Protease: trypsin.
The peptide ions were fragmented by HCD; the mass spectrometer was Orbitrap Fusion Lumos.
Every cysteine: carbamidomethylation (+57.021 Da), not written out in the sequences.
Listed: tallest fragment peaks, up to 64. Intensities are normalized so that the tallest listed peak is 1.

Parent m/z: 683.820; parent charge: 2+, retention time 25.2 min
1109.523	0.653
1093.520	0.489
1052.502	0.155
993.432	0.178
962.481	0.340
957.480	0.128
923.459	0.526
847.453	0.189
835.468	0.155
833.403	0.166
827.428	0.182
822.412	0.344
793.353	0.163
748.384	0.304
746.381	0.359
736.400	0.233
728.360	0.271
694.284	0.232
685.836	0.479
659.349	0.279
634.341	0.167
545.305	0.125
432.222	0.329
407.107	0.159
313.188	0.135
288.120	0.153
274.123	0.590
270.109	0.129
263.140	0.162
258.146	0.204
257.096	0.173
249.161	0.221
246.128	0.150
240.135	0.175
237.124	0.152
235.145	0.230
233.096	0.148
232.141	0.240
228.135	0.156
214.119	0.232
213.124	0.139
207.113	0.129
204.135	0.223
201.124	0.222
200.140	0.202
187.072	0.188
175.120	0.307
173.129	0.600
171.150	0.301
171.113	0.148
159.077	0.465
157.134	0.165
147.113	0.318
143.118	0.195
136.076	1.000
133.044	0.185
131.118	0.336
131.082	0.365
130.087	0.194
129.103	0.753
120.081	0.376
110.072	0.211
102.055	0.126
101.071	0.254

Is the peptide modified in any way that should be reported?
No, none to report.

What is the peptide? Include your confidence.
ICMDVNGTTEVK (prob. 99%)

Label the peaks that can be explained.
102.055 [immonium E] | 129.103 [y1-H2O+] | 130.087 [y1-NH3+] | 133.044 [immonium C(cam)] | 147.113 [y1+] | 246.128 [a2+] | 274.123 [b2+] | 634.341 [y6+] | 748.384 [y7+] | 847.453 [y8+] | 962.481 [y9+] | 1093.520 [y10+]
Looks chimeric with: SAVGETYNIAEGR/2 at m/z 683.83, with 159.077 [b2+] | 175.120 [y1+] | 232.141 [y2+] | 258.146 [b3+] | 432.222 [y4+] | 545.305 [y5+] | 659.349 [y6+] | 822.412 [y7+] | 923.459 [y8+] | 1052.502 [y9+] | 1109.523 [y10+]